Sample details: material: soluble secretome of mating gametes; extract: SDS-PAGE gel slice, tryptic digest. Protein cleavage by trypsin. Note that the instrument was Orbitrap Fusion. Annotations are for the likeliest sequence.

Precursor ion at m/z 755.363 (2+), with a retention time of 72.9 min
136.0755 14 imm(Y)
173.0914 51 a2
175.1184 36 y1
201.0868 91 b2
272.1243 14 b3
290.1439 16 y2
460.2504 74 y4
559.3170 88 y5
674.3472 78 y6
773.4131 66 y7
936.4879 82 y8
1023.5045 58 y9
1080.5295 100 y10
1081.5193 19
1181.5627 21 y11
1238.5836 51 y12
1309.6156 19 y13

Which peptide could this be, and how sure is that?
AEAGTGSYVDVGLDR - 99%